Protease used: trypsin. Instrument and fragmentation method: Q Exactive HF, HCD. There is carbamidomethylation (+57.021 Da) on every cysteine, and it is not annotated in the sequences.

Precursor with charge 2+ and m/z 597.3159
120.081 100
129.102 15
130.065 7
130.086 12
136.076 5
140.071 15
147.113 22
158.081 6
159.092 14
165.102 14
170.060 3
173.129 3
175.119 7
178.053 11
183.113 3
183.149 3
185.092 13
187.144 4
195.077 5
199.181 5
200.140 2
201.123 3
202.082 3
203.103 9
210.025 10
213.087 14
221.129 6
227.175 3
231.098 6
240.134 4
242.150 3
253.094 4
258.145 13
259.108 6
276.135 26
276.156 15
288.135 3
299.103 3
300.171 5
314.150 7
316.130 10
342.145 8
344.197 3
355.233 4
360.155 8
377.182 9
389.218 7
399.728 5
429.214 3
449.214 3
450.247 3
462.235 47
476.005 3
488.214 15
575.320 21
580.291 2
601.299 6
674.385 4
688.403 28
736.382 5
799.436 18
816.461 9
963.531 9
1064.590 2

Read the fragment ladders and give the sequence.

The precursor, m/z 597.3159 with charge state 2+, has neutral mass 1192.617 Da.

Here is the y series, read from the C-terminus and starting from water plus a proton (19.018):
y1 147.113: +128.095 = K
y2 276.156: +129.043 = E
y3 462.235: +186.079 = W
y4 575.320: +113.085 = L/I
y5 688.403: +113.083 = L/I
y6 816.461: +128.058 = Q
y7 963.531: +147.070 = F
Delta (MH+ - last y): 230.09 = possibly E + T, or M + V

That gives <230.09>FQLLWEK; these steps do not settle the rest. Mass does not tell L from I, so L stands for either.

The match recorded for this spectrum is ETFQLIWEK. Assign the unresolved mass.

230.09 = ET (calculated 230.090)
The peptide's calculated mass is 1192.613 Da.

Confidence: 99%
Peaks accounted for: 147.11 y1 | 276.16 y2 | 462.24 y3 | 575.32 y4 | 688.40 y5 | 816.46 y6 | 963.53 y7 | 231.10 b2 | 129.10 y1-H2O | 130.09 y1-NH3 | 258.15 y2-H2O | 799.44 y6-NH3 | 399.73 y6-H2O++ | 213.09 b2-H2O | 360.16 b3-H2O | 488.21 b4-H2O | 601.30 b5-H2O | 203.10 a2 | 199.18 internal LI-CO | 227.18 internal LI | 242.15 internal QL | 276.14 internal FQ | 288.14 internal WE-CO | 300.17 internal IW | 316.13 internal WE | 355.23 internal QLI | 377.18 internal TFQ | 389.22 internal FQL | 429.21 internal IWE | 120.08 imm. F | 159.09 imm. W